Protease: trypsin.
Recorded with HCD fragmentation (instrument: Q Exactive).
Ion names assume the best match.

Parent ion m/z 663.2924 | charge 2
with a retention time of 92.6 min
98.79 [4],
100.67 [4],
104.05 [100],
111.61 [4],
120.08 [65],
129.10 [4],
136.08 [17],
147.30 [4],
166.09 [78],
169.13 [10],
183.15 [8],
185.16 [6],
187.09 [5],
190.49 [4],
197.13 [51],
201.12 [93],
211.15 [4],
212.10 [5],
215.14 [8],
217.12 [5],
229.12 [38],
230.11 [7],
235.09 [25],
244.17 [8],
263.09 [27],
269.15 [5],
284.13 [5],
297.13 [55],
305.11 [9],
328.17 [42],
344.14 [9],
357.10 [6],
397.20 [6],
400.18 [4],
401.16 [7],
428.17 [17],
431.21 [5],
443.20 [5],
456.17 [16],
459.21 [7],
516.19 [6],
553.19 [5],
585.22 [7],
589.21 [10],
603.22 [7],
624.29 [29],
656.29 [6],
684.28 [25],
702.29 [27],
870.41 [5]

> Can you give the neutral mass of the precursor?
1324.570 Da, where the mass equals 2 times (m/z − 1.00728).

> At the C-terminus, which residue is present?
F (phenylalanine).

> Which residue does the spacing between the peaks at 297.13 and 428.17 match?
The peaks are 131.04 apart, matching methionine (M) with residue mass 131.04.

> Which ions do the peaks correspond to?
166.09 (y_1 +F), 297.13 (y_2 +M), 428.17 (y_3 +M), 624.29 (y_5 +PV), 229.12 (b_2 +DI), 344.14 (b_3 +D), 401.16 (b_4 +G), 516.19 (b_5 +D), 603.22 (b_6 +S), 702.29 (b_7 +V), 585.22 (b_6-H2O), 684.28 (b_7-H2O), 201.12 (a_2), 169.13 (int(VP-CO)), 197.13 (int(VP)), 235.09 (int(MM-CO)), 263.09 (int(MM)), 328.17 (int(PVM)), 459.21 (int(PVMM)), 104.05 (Imm-M), 120.08 (Imm-F)

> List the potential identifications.
DIDGDSVPVMMF 99%

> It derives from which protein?
Translationally-controlled tumor protein homolog (PSYICH_LOCUS9064, A0A9P0GB22), residues 151 to 162.

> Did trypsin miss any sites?
None were missed.

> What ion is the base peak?
Assignment for m/z 104.05: Imm-M, i.e. the immonium ion of methionine.